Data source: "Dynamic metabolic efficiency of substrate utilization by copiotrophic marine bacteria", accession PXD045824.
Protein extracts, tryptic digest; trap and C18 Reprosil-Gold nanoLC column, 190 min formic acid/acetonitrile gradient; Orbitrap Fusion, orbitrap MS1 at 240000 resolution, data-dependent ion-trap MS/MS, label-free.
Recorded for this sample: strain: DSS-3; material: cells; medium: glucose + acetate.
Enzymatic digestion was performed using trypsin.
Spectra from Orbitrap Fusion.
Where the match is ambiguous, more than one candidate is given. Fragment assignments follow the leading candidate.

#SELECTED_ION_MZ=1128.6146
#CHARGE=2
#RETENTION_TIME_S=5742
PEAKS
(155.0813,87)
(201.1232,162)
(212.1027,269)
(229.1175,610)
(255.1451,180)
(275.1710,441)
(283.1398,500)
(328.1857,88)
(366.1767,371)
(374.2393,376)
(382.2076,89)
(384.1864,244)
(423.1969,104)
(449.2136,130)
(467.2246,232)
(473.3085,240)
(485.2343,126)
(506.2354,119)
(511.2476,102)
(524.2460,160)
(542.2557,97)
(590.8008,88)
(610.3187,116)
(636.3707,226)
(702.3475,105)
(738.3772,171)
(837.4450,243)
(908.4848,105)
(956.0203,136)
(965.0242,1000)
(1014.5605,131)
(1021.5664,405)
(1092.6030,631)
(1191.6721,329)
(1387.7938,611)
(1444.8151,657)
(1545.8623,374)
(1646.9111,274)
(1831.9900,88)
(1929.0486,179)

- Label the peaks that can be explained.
  - 275.1710: y3 +GAK
- 374.2393: y4 +V
- 473.3085: y5 +V
- 636.3707: y6 +Y
- 1021.5664: y10
- 1092.6030: y11 +A
- 1191.6721: y12 +V
- 1387.7938: y14 +PV
- 1444.8151: y15 +G
- 1545.8623: y16 +T
- 1646.9111: y17 +T
- 1831.9900: y20 +GGA
- 1929.0486: y21 +P
- 965.0242: y21²⁺
- 1014.5605: y22²⁺ +V
- 229.1175: b2 +VE
- 328.1857: b3 +V
- 610.3187: b7
- 956.0203: y21-H2O²⁺
- 201.1232: a2
- 155.0813: int PG
- 212.1027: int PGG
- 283.1398: int PGGA
- 384.1864: int PGGAT
- 485.2343: int PGGATT

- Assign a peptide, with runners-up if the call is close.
  VEVPGGATTGPVVAGNTLYVVGAK (prob. 99%)

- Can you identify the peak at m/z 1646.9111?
  The identity of the m/z 1646.9111 peak is y17: the last 17 residues (TTGPVVAGNTLYVVGAK), charge 1+.

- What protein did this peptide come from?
  PQQ enzyme repeat family protein (SPO2329, Q5LR03, Ruegeria pomeroyi), residues 395 to 418.